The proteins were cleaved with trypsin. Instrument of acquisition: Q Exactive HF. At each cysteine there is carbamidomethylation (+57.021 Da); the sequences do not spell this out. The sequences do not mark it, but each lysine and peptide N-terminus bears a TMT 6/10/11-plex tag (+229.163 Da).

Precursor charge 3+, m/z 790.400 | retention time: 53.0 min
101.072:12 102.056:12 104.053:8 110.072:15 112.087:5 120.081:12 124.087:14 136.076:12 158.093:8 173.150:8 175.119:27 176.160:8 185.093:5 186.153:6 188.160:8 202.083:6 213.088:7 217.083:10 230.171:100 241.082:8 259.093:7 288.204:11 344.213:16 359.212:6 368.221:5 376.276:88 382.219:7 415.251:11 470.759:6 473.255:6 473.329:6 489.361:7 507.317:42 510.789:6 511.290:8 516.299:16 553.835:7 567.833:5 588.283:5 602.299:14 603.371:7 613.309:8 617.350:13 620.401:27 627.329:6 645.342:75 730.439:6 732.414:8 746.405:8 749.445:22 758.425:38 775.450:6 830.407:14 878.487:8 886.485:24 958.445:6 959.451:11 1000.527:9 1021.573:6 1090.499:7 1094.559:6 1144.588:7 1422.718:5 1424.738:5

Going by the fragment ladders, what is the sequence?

Neutral precursor mass: 2368.178 Da, from m/z 790.400 at charge 3+.

y series (read from the C-terminus; start 19.018, water plus a proton):
y1 376.276: +357.258 = K(+229.16)
y2 507.317: +131.041 = M
y3 620.401: +113.084 = L/I
y4 749.445: +129.044 = E
y5 878.487: +129.042 = E
y7 1094.559: +216.072 = possibly D + T, or E + S
Intact peptide (MH+) less the final y ion: 1274.63 = a gap, left open

Here is the b series, read from the N-terminus and starting from a proton (1.007):
b1 344.213: +343.206 = N with the terminal +229.16
b2 415.251: +71.038 = A
b3 516.299: +101.048 = T
b4 645.342: +129.043 = E
b5 758.425: +113.083 = L/I
b6 886.485: +128.060 = Q
b7 1000.527: +114.042 = N
b9 1144.588: +144.061 = possibly G + S

Joining the ladders at b 1144.588 and y 1094.559: 131.05 = M

So far the sequence reads NATELQN[144.061 Da]M[216.072 Da]EELMK, with masses in place of the unread parts. I and L are not distinguished.

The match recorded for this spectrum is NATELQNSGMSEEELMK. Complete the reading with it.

144.061 = SG (calculated 144.053)
216.072 = SE (calculated 216.075)
The whole peptide comes to 2368.166 Da, against 2368.178 measured.

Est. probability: 99%
Assignments:
230.171: cleaved tag
376.276: y1
645.342: b4
507.317: y2
758.425: b5
620.401: y3
886.485: b6
749.445: y4
344.213: b1
516.299: b3
617.350: a4
102.056: imm. E
101.072: imm. Q
415.251: b2
217.083: int SE
1000.527: b7
104.053: imm. M
613.309: y8 2+
878.487: y5
732.414: y4-NH3
241.082: int EE-H2O
1144.588: b9
259.093: int EE
603.371: y3-NH3
627.329: b4-H2O
202.083: int NS
1094.559: y7
Likely also present: NEEIDEMIK (2+, m/z 789.93): b2 473.255, y2 489.361, b3 602.299, b5 830.407, b6 959.451, b7 1090.499